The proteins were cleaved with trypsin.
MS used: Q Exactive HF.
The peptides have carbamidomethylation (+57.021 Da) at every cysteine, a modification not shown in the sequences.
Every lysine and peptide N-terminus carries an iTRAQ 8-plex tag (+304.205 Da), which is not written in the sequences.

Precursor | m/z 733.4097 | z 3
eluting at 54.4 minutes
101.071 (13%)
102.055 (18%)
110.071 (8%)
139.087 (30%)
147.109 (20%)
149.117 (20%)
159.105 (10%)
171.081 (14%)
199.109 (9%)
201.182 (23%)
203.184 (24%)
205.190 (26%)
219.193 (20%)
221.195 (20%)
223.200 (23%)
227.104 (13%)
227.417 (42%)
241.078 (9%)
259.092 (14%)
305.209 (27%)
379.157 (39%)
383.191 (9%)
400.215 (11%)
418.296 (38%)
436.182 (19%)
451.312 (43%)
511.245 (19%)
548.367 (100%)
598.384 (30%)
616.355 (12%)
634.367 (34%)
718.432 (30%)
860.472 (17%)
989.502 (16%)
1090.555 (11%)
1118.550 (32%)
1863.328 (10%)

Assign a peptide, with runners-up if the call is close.
LSEPEEELLQQFK, 99%

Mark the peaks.
451.312: y1, 598.384: y2, 418.296: b1, 634.367: b3, 860.472: b5, 989.502: b6, 1118.550: b7, 616.355: b3-H2O, 1090.555: a7, 101.071: Q immonium, 102.055: E immonium

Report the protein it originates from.
Inner nuclear membrane protein Man1 (LEMD3, A0A452EG46), residues 447 to 459 (shared; other genes: 1).

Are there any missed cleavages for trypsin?
Zero missed sites.

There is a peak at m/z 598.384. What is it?
m/z 598.384, ion y2, the last 2 residues (FK), charge 1+.

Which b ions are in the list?
b1, b3, b5, b6 and b7.